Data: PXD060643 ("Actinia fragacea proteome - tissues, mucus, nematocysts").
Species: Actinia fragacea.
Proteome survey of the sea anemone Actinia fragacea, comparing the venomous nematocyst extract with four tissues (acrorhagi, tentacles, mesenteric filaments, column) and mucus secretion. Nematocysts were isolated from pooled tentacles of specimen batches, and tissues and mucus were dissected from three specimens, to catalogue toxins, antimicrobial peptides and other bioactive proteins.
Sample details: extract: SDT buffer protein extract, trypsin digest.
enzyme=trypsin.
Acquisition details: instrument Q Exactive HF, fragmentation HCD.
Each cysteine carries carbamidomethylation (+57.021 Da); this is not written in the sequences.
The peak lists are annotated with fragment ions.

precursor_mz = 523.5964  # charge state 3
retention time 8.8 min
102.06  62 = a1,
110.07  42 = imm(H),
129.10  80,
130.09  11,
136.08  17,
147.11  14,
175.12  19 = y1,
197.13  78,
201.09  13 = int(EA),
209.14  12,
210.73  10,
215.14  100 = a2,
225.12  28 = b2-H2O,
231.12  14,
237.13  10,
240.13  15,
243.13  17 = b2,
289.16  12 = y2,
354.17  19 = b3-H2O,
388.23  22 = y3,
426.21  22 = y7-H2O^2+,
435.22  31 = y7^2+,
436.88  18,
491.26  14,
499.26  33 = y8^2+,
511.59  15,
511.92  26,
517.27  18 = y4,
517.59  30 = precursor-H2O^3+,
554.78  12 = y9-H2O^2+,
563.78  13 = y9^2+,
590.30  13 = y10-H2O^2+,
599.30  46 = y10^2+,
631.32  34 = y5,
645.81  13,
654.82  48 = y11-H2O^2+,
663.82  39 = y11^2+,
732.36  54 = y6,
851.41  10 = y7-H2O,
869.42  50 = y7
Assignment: ELEAEKHTNEVNR
Match confidence: confident, 99%
Other candidates: none in contention
Modifications: none
Theoretical neutral mass: 1567.7590 Da
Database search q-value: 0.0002
Protein match: GRIP and coiled-coil domain-containing protein 2-like (LOC116301995, A0A6P8IJG5)
Residues: 1012-1024
Observed mass: 1567.767 Da